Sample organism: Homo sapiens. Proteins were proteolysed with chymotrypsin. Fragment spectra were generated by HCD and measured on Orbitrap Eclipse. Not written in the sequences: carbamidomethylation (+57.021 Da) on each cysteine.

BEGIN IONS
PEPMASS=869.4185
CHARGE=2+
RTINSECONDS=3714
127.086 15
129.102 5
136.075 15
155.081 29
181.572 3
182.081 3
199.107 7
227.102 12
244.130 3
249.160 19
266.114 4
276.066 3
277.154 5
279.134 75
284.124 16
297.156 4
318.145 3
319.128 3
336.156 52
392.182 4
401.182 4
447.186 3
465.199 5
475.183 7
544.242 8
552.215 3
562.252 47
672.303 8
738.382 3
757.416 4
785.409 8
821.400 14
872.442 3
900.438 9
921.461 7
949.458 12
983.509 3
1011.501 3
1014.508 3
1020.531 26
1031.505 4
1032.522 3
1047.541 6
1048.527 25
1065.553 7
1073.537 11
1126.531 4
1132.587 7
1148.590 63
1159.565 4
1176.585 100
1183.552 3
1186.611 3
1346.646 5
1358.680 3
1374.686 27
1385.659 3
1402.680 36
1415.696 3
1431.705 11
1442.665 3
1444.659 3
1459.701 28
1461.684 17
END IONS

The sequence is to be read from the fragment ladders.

The precursor sits at m/z 869.4185 with charge 2+, so the neutral mass is 1736.822 Da.

y series, C-terminal residue first, counted from water plus a proton (19.018):
y1 182.081: +163.063 = Y
y2 279.134: +97.053 = P
y3 336.156: +57.022 = G
y4 465.199: +129.043 = E
y5 562.252: +97.053 = P
y? 1073.537: +511.285 = an unassigned stretch
y? 1186.611: +113.074 = L/I
y? 1346.646: +160.035 = C(+57.02)
y? 1461.684: +115.038 = D
Gap between the last y ion and the whole peptide (MH+): 276.15 = a gap consistent with L/I + Y

b ladder from the N-terminus, baseline proton = 1.007:
b2 277.154: +276.147 = a gap consistent with L/I + Y
b3 392.182: +115.028 = D
b4 552.215: +160.033 = C(+57.02)
b6 821.400: +269.185 = a gap consistent with L/I + R
b7 949.458: +128.058 = Q
b8 1048.527: +99.069 = V
b9 1176.585: +128.058 = Q
b11 1402.680: +226.095 = a gap consistent with E + P
b12 1459.701: +57.021 = G
The last b ion falls 260.12 short of MH+ minus water, which corresponds to a gap consistent with L/I + M(+15.99), or P + Y

b 821.400 plus y 1073.537 differs from the neutral mass plus two protons by 156.10 = R

The steps fix <276.147>DCLRQVQPEGPY, where a mass stands for residues that they leave open. Each L may be isoleucine.

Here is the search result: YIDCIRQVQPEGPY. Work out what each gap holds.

- YI: calculated 276.147, observed 276.147
The peptide's calculated mass is 1736.819 Da.

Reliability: 99%
Labelled peaks: y1 = 182.081; y2 = 279.134; y3 = 336.156; y4 = 465.199; y5 = 562.252; y9 = 1073.537; y10 = 1186.611; y11 = 1346.646; y12 = 1461.684; b2 = 277.154; b3 = 392.182; b4 = 552.215; b6 = 821.400; b7 = 949.458; b8 = 1048.527; b9 = 1176.585; b11 = 1402.680; b12 = 1459.701; y3-H2O = 318.145; y4-H2O = 447.186; y5-H2O = 544.242; y6-H2O = 672.303; y12-NH3 = 1444.659; b8-NH3 = 1031.505; b9-NH3 = 1159.565; b11-NH3 = 1385.659; b12-NH3 = 1442.665; a2 = 249.160; a7 = 921.461; a8 = 1020.531; a9 = 1148.590; a11 = 1374.686; a12 = 1431.705; int. GP-CO = 127.086; int. GP = 155.081; int. PE-CO = 199.107; int. PE = 227.102; int. PEG-H2O = 266.114; int. DC = 276.066; int. PEG = 284.124; imm. Y = 136.075